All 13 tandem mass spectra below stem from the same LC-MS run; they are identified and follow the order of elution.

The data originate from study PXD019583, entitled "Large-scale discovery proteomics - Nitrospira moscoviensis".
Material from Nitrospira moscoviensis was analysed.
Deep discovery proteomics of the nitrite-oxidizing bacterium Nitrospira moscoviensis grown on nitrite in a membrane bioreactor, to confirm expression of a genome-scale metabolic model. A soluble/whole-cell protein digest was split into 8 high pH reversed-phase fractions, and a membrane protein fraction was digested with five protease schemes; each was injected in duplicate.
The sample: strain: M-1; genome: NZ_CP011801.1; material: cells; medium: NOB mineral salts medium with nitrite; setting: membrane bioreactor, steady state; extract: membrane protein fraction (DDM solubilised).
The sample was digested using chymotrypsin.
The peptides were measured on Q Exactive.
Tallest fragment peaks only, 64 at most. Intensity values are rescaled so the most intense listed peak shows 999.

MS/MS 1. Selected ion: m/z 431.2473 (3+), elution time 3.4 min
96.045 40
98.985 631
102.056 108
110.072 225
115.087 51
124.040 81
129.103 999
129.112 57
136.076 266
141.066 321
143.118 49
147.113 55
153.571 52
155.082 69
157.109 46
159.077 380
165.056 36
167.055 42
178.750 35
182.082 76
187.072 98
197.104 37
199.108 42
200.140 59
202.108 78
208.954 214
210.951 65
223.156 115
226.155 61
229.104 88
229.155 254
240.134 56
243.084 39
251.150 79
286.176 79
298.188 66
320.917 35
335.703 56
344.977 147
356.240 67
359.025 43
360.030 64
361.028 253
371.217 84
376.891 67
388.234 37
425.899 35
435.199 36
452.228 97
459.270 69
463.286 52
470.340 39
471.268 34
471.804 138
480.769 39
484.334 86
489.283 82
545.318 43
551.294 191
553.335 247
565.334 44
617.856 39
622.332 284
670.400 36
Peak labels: 102.056 (imm E); 129.112 (imm R); 136.076 (imm Y); 159.077 (a2); 182.082 (y1); 187.072 (b2); 335.703 (b6++); 356.240 (internal-KRA); 435.199 (y3-NH3); 452.228 (y3); 471.268 (b4); 480.769 (y8-NH3++); 484.334 (internal-KRAK); 489.283 (y8++); 551.294 (y4); 553.335 (y9++); 617.856 (y10++); 622.332 (y5); 670.400 (b6)
Best hit: GEKRAKAVRNY
Confidence: high, 99%
Intensity explained: 30% | Cleavages seen: 8 of 10 | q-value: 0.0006 | Protein match: Peptidoglycan-associated protein (pal, A0A0K2GHI3) | Organism: Nitrospira moscoviensis | Order not fixed by the main ion series: A5-K6, R9-N10

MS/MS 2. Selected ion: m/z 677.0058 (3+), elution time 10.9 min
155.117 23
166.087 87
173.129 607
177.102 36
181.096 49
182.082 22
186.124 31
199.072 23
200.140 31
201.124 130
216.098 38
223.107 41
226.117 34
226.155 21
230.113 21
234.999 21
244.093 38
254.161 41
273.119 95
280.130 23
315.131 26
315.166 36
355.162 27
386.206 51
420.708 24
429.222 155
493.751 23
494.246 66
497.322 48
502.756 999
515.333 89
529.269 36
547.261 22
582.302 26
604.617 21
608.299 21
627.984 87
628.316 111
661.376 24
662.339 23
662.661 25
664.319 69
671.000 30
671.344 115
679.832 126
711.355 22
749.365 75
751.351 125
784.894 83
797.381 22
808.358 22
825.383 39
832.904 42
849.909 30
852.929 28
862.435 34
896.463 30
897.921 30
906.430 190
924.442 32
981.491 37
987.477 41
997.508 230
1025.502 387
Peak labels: 166.087 (y1); 173.129 (a2); 201.124 (b2); 216.098 (internal-NE-CO); 223.107 (y2); 226.117 (internal-PQ); 244.093 (internal-NE); 254.161 (internal-RP); 280.130 (y3); 315.131 (internal-NEA); 315.166 (b3); 355.162 (internal-PQE); 493.751 (y11-H2O++); 494.246 (y11-NH3++); 502.756 (y11++); 664.319 (y8); 671.000 (prec-H2O+++); 671.344 (b6); 679.832 (y14++); 749.365 (y15-NH3++); 751.351 (y9); 784.894 (y16-NH3++); 896.463 (b8); 906.430 (y18-NH3++); 987.477 (y11-NH3); 997.508 (a9); 1025.502 (b9)
Best hit: TVNEARPQEPRSGGGGRGGF
Confidence: high, 99%
Intensity explained: 72% | Cleavages seen: 10 of 19 | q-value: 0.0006 | Protein match: Putative RNA-binding protein RbpA (rbpA, A0A0K2GGK5) | Organism: Nitrospira moscoviensis | Order not fixed by the main ion series: T1-V2, E4-R6, P7-Q8, P10-R11, G13-R17

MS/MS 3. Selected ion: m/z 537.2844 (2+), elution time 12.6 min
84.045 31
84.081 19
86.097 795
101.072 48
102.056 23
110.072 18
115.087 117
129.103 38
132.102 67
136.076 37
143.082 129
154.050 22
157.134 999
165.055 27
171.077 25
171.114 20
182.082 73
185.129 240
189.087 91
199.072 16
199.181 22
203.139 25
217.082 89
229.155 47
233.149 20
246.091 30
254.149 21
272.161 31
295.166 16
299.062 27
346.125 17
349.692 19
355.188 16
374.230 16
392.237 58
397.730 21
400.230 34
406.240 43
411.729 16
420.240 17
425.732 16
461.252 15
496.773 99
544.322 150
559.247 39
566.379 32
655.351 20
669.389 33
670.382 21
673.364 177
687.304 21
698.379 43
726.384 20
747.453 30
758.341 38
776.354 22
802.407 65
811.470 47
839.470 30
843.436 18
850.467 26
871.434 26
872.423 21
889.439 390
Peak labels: 84.045 (imm E-H2O); 86.097 (imm L/I); 101.072 (imm Q); 102.056 (imm E); 132.102 (y1); 157.134 (a2); 185.129 (b2); 189.087 (internal-SE-CO); 199.072 (internal-SE-H2O); 203.139 (y2); 217.082 (internal-SE); 254.149 (b3-H2O); 272.161 (b3); 346.125 (internal-SEE); 544.322 (y5); 655.351 (y6-H2O); 673.364 (y6); 802.407 (y7); 843.436 (a8); 871.434 (b8); 889.439 (y8)
Best hit: AISEEGRQAL
Confidence: high, 99%
Intensity explained: 69% | Cleavages seen: 6 of 9 | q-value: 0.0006 | Protein match: Peptidoglycan-associated protein (pal, A0A0K2GHI3) | Organism: Nitrospira moscoviensis | Order not fixed by the main ion series: A1-I2, G6-Q8

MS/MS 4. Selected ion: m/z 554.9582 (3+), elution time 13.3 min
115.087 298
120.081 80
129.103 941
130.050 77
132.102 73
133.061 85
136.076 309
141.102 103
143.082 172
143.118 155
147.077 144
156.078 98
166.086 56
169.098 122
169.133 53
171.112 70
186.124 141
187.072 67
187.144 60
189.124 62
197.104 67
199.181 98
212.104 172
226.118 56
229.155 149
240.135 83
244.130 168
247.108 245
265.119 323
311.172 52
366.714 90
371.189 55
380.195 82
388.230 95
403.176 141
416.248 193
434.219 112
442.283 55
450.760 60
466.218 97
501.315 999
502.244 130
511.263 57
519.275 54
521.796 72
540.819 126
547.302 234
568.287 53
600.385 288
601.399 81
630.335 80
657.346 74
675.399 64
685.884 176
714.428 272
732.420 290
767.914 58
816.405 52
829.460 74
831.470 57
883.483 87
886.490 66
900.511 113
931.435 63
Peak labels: 132.102 (y1); 136.076 (imm Y); 171.112 (y2-H2O); 189.124 (y2); 265.119 (a2); 380.195 (b6-H2O++); 466.218 (b8-H2O++); 501.315 (y5); 502.244 (b4-H2O); 600.385 (y6); 630.335 (b5-H2O); 685.884 (y13++); 714.428 (y7); 816.405 (b7-H2O); 829.460 (y8); 886.490 (y9); 931.435 (b8-H2O)
Best hit: EYARKEGDNVGRVGL
Confidence: high, 99%
Intensity explained: 35% | Cleavages seen: 8 of 14 | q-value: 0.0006 | Protein match: Lipoprotein (NITMOv2_2289, A0A0K2GCM1) | Organism: Nitrospira moscoviensis | Order not fixed by the main ion series: E1-Y2, A3-E6, G11-V13

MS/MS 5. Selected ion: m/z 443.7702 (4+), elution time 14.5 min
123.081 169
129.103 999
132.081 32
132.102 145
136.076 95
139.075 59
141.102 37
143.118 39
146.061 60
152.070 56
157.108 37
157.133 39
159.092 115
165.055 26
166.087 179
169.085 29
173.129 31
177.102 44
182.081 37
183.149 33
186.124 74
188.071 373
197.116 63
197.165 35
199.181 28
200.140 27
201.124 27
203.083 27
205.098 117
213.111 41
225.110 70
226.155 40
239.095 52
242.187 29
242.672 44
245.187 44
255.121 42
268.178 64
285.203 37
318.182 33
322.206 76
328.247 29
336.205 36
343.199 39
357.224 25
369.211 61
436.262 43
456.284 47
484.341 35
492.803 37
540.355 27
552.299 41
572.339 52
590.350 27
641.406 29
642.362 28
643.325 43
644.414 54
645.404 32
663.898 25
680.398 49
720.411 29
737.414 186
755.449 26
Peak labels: 159.092 (imm W); 205.098 (y1); 242.672 (b4++); 268.178 (b2-NH3); 285.203 (b2); 318.182 (y2); 328.247 (a3); 436.262 (b8++); 484.341 (b4); 492.803 (b9++); 642.362 (y5-H2O); 663.898 (b12++)
Best hit: RKAKSDGKLKDVKIW
Confidence: fairly high, 90%
Intensity explained: 13% | Cleavages seen: 7 of 14 | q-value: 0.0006 | Protein match: ATP-citrate lyase, beta subunit (aclB, A0A0K2G827) | Organism: Nitrospira moscoviensis | Order not fixed by the main ion series: R1-K2, A3-K4, S5-K8, K10-V12

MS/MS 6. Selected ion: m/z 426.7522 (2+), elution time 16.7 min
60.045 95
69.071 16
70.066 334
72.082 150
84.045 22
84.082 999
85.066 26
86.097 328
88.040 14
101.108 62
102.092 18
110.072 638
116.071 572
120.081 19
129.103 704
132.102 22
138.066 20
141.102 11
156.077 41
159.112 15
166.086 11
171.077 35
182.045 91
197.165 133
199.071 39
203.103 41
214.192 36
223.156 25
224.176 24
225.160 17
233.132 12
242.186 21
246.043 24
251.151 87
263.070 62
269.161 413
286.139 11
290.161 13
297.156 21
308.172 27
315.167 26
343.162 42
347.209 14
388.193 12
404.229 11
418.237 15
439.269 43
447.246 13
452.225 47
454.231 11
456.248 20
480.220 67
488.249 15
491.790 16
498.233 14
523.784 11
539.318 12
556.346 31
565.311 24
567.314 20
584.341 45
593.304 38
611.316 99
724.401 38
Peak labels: 84.082 (imm K-NH3); 86.097 (imm L/I); 88.040 (imm D); 101.108 (a1); 110.072 (imm H); 132.102 (y1); 214.192 (a2); 224.176 (b2-H2O); 225.160 (b2-NH3); 242.186 (b2); 251.151 (y2-H2O); 269.161 (y2); 286.139 (internal-IGD); 297.156 (y6-H2O++); 308.172 (internal-GIH); 343.162 (internal-IGDG); 418.237 (prec-NH3++); 439.269 (y4); 454.231 (b5-NH3); 556.346 (a6); 567.314 (b6-NH3); 584.341 (b6); 593.304 (y6-H2O); 611.316 (y6); 724.401 (y7)
Best hit: KIGDGIHL
Confidence: high, 99%
Intensity explained: 52% | Cleavages seen: 5 of 7 | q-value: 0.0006 | Protein match: Large ribosomal subunit protein bL25 (rplY, A0A0K2G7Z5) | Organism: Nitrospira moscoviensis | Order not fixed by the main ion series: G3-D4, G5-I6

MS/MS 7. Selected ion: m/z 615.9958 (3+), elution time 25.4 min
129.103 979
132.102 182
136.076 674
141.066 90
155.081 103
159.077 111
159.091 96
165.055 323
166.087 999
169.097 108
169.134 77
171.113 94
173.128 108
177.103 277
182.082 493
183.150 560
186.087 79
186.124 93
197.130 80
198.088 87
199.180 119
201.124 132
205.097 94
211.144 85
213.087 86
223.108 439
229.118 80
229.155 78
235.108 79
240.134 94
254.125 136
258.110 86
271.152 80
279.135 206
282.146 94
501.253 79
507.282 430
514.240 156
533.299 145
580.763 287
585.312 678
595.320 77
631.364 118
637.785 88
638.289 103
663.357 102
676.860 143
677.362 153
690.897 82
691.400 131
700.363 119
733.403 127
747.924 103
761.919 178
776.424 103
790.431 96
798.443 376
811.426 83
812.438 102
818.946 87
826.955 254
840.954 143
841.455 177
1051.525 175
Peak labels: 166.087 (y1); 205.097 (y2-H2O); 223.108 (y2); 254.125 (b2-NH3); 271.152 (b2); 533.299 (b9++); 585.312 (b5); 631.364 (b11++); 733.403 (b13++); 761.919 (b14++); 812.438 (b15++); 840.954 (b16++); 841.455 (b16++ isotope); 1051.525 (y10)
Best hit: NRTVNPLNRPVFGGTGF
Confidence: high, 99%
Intensity explained: 29% | Cleavages seen: 9 of 16 | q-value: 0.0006 | Protein match: Putative Outer membrane efflux protein (NITMOv2_3577, A0A0K2GGL0) | Organism: Nitrospira moscoviensis | Order not fixed by the main ion series: N1-R2, T3-N5, P6-L7, N8-R9, P10-V11, F12-G13

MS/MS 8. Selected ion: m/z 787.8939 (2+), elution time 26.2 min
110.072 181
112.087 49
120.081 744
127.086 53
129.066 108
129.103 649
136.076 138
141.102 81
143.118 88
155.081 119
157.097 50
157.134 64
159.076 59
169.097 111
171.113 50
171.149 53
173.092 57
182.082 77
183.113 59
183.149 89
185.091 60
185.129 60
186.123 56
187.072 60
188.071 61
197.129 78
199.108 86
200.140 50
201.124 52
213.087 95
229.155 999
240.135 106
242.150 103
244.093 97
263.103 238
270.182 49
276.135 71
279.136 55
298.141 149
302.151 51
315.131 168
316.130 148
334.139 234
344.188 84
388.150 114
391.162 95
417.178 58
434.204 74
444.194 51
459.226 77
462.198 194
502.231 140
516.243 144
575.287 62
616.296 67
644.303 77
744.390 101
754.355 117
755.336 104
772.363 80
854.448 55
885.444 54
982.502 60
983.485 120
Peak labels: 120.081 (imm F); 129.066 (b2); 229.155 (y2); 276.135 (b3); 334.139 (internal-AFD); 388.150 (internal-TGND); 391.162 (b4); 434.204 (a5); 444.194 (b5-H2O); 462.198 (b5); 575.287 (b6); 616.296 (y6); 744.390 (y7); 982.502 (y9-H2O); 983.485 (y9-NH3)
Best hit: GAFDAIQQKTGNDPL
Confidence: high, 99%
Intensity explained: 39% | Cleavages seen: 8 of 14 | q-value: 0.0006 | Protein match: Small ribosomal subunit protein uS7 (rpsG, A0A0K2G9L3) | Organism: Nitrospira moscoviensis | Order not fixed by the main ion series: G1-A2, T10-D13, P14-L15

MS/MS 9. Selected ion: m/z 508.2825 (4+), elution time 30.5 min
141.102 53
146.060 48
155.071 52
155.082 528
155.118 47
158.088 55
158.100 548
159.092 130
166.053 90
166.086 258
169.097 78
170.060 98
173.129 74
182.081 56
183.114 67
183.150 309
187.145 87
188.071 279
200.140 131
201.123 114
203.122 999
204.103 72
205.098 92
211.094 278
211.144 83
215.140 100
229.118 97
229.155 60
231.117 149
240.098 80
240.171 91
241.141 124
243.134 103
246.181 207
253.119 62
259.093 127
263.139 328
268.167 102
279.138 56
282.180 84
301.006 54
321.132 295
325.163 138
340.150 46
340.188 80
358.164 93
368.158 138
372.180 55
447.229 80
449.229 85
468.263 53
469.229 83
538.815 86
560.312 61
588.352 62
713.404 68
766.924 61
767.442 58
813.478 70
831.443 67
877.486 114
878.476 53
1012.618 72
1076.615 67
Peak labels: 173.129 (y3++); 203.122 (a2); 229.155 (y2-NH3); 231.117 (b2); 246.181 (y2); 268.167 (internal-GPI); 340.150 (internal-EEV-H2O); 340.188 (internal-PIE); 358.164 (internal-EEV); 372.180 (internal-IEE); 469.229 (internal-PIEE); 538.815 (y10++); 588.352 (y11++); 766.924 (y14++); 877.486 (y8); 1012.618 (y10-CH4SO); 1076.615 (y10)
Best hit: MVGPIEEVVAKAEKM[+15.9949]GVKV
Confidence: fairly high, 90%
Intensity explained: 29% | Cleavages seen: 7 of 18 | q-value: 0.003 | Protein match: ATP synthase subunit beta (atpD, A0A0K2G7Z8) | Organism: Nitrospira moscoviensis | Order not fixed by the main ion series: M1-V2, G3-I5, E6-V8, A10-K11, A12-G16, K18-V19

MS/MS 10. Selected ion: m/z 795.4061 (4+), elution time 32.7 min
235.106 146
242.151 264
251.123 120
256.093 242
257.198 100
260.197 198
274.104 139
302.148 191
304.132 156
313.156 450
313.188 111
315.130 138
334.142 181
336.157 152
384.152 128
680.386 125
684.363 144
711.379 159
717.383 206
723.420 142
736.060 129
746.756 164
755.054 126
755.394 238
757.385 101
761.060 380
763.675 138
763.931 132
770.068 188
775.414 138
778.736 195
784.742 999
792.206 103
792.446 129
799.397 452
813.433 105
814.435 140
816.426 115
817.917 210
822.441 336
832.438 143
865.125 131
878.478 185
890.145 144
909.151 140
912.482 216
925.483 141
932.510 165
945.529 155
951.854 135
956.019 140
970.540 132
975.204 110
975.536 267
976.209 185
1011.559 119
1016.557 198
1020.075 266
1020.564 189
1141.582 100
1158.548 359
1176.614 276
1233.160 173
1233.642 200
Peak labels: 256.093 (internal-ADS-H2O); 274.104 (internal-ADS); 304.132 (internal-TMA); 313.156 (y2); 313.188 (internal-ALQ); 315.130 (internal-QAD); 684.363 (b6); 717.383 (b19+++); 761.060 (b20+++); 784.742 (b21+++); 799.397 (b7); 817.917 (b14-H2O++); 822.441 (b22+++); 865.125 (b23+++); 912.482 (b8); 1158.548 (b10); 1176.614 (b21++); 1233.160 (b22++)
Best hit: TPRVTEDLMDTKKHPVTVTMALQADSFF
Confidence: fairly high, 90%
Intensity explained: 42% | Cleavages seen: 10 of 27 | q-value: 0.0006 | Protein match: Uncharacterized protein (NITMOv2_1266, A0A0K2G9Z6) | Organism: Nitrospira moscoviensis | Order not fixed by the main ion series: T1-E6, M9-D10, T11-T19, A24-S26

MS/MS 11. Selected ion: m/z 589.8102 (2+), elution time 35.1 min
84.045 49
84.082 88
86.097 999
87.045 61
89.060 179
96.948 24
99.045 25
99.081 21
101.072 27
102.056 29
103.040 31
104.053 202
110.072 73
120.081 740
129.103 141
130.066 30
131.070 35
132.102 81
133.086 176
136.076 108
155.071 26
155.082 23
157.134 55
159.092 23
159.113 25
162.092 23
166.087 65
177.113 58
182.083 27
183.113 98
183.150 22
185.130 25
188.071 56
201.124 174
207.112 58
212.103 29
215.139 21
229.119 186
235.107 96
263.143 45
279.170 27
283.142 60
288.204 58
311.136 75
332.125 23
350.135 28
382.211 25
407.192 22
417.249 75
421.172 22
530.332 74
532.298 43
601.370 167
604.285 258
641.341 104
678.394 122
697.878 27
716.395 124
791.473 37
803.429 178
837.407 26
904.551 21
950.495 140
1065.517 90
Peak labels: 84.045 (imm E-H2O); 86.097 (imm L/I); 102.056 (imm E); 120.081 (imm F); 132.102 (y1); 157.134 (internal-AI-CO); 185.130 (internal-AI); 201.124 (a2); 207.112 (internal-FS-CO); 229.119 (b2); 235.107 (internal-FS); 288.204 (y2); 332.125 (internal-DFS-H2O); 350.135 (internal-DFS); 417.249 (y3); 421.172 (internal-FSDA); 530.332 (y4); 601.370 (y5); 716.395 (y6); 803.429 (y7); 950.495 (y8); 1065.517 (y9)
Best hit: LDFSDAIERL
Confidence: high, 99%
Intensity explained: 57% | Cleavages seen: 9 of 9 | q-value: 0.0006 | Protein match: succinate dehydrogenase (sdhA, A0A0K2GJI6) | Organism: Nitrospira moscoviensis | Order not fixed by the main ion series: none

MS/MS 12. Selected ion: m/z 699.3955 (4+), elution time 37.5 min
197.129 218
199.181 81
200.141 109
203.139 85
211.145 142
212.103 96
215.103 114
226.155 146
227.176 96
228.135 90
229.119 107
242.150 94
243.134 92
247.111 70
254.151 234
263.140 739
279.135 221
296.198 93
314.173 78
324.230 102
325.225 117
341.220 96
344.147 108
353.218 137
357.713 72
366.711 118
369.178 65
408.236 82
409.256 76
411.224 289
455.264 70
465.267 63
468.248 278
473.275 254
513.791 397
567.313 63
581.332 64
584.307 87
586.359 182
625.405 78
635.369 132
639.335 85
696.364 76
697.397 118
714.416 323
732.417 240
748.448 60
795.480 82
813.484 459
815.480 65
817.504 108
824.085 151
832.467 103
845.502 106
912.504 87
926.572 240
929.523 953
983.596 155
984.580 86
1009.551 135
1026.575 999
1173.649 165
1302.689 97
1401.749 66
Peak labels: 197.129 (internal-PV); 211.145 (internal-LP); 212.103 (internal-PN); 215.103 (internal-VD); 228.135 (b5-H2O++); 229.119 (internal-VE); 242.150 (internal-IQ); 254.151 (internal-GPV); 296.198 (internal-PVV); 314.173 (internal-VVD); 341.220 (internal-VIQ); 344.147 (internal-DVE); 353.218 (internal-GPVV); 357.713 (b7++); 408.236 (internal-PPGR); 411.224 (internal-PVVD); 455.264 (b5-H2O); 465.267 (y8++); 473.275 (b5); 513.791 (y9++); 586.359 (b6); 639.335 (internal-PVVDVE); 697.397 (b14++); 714.416 (b7); 795.480 (b8-H2O); 813.484 (b8); 832.467 (y7); 912.504 (y8-NH3); 926.572 (b9); 929.523 (y8); 983.596 (b10); 1009.551 (y9-NH3); 1026.575 (y9); 1173.649 (y10); 1302.689 (y11); 1401.749 (y12)
Best hit: STGKVIQVIGPVVDVEFPPGRLPNIY
Confidence: fairly high, 90%
Intensity explained: 66% | Cleavages seen: 12 of 25 | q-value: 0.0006 | Protein match: ATP synthase subunit beta (atpD, A0A0K2G7Z8) | Organism: Nitrospira moscoviensis | Order not fixed by the main ion series: S1-V5, P11-D14, G20-Y26

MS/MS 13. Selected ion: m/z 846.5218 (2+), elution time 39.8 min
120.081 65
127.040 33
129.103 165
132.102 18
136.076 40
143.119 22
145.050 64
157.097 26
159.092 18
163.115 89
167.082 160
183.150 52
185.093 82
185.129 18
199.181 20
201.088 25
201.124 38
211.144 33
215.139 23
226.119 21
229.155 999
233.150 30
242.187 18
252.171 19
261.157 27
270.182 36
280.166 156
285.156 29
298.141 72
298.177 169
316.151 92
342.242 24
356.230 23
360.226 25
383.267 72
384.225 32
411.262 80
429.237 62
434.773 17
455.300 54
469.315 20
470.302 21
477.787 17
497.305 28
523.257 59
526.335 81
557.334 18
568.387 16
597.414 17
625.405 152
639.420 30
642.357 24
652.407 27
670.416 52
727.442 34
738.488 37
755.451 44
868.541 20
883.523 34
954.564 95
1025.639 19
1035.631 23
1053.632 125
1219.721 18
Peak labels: 129.103 (internal-GV-CO); 132.102 (y1); 157.097 (internal-GV); 167.082 (internal-PS-H2O); 185.093 (internal-PS); 201.124 (internal-SL); 211.144 (y2-H2O); 229.155 (y2); 242.187 (internal-IK); 270.182 (internal-VAV); 280.166 (internal-PSL-H2O); 285.156 (internal-GGVA); 298.141 (b3-H2O); 298.177 (internal-PSL); 316.151 (b3); 342.242 (y3); 356.230 (internal-KLGG); 384.225 (b8-NH3++); 411.262 (internal-PSLI); 429.237 (b4); 477.787 (b10++); 557.334 (b5); 652.407 (b6-H2O); 670.416 (b6); 727.442 (b7); 738.488 (y7); 883.523 (b9); 954.564 (b10); 1025.639 (a11); 1035.631 (b11-H2O); 1053.632 (b11); 1219.721 (b13-H2O)
Best hit: DSLIKLGGVAVPSLIPL
Confidence: high, 99%
Intensity explained: 69% | Cleavages seen: 11 of 16 | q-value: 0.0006 | Protein match: HEAT repeat domain-containing protein (NITMOv2_4495, A0A0K2GJ17) | Organism: Nitrospira moscoviensis | Order not fixed by the main ion series: D1-L3, G8-V9, P12-L14